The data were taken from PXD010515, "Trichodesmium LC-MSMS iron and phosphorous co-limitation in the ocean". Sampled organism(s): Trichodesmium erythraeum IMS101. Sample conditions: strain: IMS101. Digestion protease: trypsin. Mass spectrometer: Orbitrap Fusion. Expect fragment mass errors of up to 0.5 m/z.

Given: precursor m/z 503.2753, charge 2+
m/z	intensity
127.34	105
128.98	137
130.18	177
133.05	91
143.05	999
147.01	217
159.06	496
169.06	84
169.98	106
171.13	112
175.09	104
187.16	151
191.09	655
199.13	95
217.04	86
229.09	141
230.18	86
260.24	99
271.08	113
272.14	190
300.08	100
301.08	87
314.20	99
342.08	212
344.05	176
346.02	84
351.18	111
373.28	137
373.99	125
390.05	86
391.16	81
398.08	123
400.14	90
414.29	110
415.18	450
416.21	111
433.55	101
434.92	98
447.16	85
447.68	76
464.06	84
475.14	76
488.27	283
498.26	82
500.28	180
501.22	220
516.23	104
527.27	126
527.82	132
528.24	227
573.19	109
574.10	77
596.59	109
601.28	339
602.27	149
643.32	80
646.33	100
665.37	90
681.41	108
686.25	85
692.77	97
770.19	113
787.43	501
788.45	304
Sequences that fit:
1) SMWLDLIK	0.99
Mods: none
Elemental formula: C47H76N10O12S
Theoretical neutral mass: 1004.5365 Da
Precursor mass error: -0.4 ppm
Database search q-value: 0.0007
Protein: Methyltransferase FkbM family (Tery_1754, Q114R0)
Annotation: 147.01 y1, 159.06 immonium W, 191.09 a2, 260.24 y2, 373.28 y3, 488.27 y4, 601.28 y5, 602.27 y5 M+1, 787.43 y6, 788.45 y6 M+1